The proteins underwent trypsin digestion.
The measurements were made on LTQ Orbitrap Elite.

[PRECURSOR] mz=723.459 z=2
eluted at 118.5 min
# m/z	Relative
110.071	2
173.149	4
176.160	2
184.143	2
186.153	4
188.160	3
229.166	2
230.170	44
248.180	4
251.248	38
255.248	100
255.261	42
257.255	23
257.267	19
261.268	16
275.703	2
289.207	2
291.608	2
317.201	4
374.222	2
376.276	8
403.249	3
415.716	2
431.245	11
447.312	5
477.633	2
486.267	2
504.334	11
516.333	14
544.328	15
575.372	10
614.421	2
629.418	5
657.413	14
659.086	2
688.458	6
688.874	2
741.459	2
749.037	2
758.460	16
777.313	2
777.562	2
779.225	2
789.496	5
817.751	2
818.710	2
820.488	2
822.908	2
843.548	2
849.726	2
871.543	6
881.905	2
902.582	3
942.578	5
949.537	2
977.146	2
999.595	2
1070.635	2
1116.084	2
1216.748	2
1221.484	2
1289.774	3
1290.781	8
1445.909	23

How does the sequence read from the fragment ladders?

The precursor is at m/z 723.459, its charge is 2+, and its neutral mass is 1444.903 Da.

y ions: C-terminus first, starting mass water plus a proton (19.018):
y1 376.276: +357.258 = K(+229.16)
y2 447.312: +71.036 = A
y3 504.334: +57.022 = G
y4 575.372: +71.038 = A
y5 688.458: +113.086 = L/I
y6 789.496: +101.038 = T
y7 902.582: +113.086 = L/I
Gap from the last y ion to MH+: 543.33 = residues left unassigned

b ladder, read from the N-terminal end, beginning with a proton (1.007):
b1 317.201: +316.194 = S with the terminal +229.16
b2 374.222: +57.021 = G
b3 431.245: +57.023 = G
b4 544.328: +113.083 = L/I
b5 657.413: +113.085 = L/I
b6 758.460: +101.047 = T
b7 871.543: +113.083 = L/I
b8 942.578: +71.035 = A
b9 999.595: +57.017 = G
b10 1070.635: +71.040 = A
Gap from the last b ion to MH+ - H2O: 357.27 = K(+229.16)

The matched peptide reads (tmt)-SGGLLTLAGAK(tmt) and has a calculated mass of 1444.902 Da. The ladders do not distinguish L from I.

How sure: 0.99
Fragment ions: 230.170 (tag ion), 289.207 (a1), 317.201 (b1), 374.222 (b2), 376.276 (y1), 403.249 (a3), 431.245 (b3), 447.312 (y2), 504.334 (y3), 516.333 (a4), 544.328 (b4), 575.372 (y4), 629.418 (a5), 657.413 (b5), 688.458 (y5), 758.460 (b6), 789.496 (y6), 843.548 (a7), 871.543 (b7), 902.582 (y7), 942.578 (b8), 999.595 (b9), 1070.635 (b10), 1445.909 (prec)